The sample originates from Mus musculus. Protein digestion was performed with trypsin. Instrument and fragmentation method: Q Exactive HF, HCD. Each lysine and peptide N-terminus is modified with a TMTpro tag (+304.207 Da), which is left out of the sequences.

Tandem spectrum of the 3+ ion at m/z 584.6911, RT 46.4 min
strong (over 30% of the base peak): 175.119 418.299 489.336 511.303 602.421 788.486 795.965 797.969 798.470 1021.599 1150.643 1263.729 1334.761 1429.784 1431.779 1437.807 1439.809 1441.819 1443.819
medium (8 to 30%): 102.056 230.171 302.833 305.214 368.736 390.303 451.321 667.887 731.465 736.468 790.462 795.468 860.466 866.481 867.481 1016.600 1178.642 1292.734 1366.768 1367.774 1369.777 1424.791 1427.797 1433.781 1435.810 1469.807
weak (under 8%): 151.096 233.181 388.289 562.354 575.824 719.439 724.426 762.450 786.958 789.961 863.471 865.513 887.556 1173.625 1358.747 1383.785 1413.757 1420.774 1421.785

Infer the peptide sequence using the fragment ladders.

The precursor at m/z 584.6911, charge 3+, has a neutral mass of 1751.051 Da.

The y ions, taken from the C-terminus, build up from water plus a proton (19.018):
y1 175.119: +156.101 = R
y3 736.468: +561.349 = a gap that could be E + K(+304.21)
y4 865.513: +129.045 = E
y ion 1021.599: +156.086 = a gap that could be R, or G + V
y ion 1150.643: +129.044 = E
y ion 1263.729: +113.086 = L/I
y ion 1334.761: +71.032 = A
What is left from the last y ion to MH+: 417.30 = L/I with the terminal +304.21

Reading from the N-terminal end, the b series starts at a proton (1.007):
b1 418.299: +417.292 = L/I with the terminal +304.21
b2 489.336: +71.037 = A
b3 602.421: +113.085 = L/I
b4 731.465: +129.044 = E
b5 788.486: +57.021 = G
b6 887.556: +99.070 = V
b7 1016.600: +129.044 = E
Between the last b ion and the whole peptide (MH+ - H2O): 717.45 = residues left unassigned

So far the sequence reads LALEGVE<561.349>R, with masses in place of the unread parts. L is written for L/I.

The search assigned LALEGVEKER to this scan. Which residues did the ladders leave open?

K[+304.2071]E accounts for the 561.349 gap (calc. 561.345).
Its calculated mass is 1751.044 Da, and the precursor gives 1751.051.

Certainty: high, 99%
Marked peaks: 102.06 = immonium E; 175.12 = y1; 305.21 = whole tag; 368.74 = y3 2+; 390.30 = a1; 418.30 = b1; 489.34 = b2; 511.30 = y6 2+; 575.82 = y7 2+; 602.42 = b3; 667.89 = y9 2+; 719.44 = y3-NH3; 731.47 = b4; 736.47 = y3; 788.49 = b5; 790.46 = int VEKE; 865.51 = y4; 887.56 = b6; 1016.60 = b7; 1021.60 = y6; 1150.64 = y7; 1263.73 = y8; 1334.76 = y9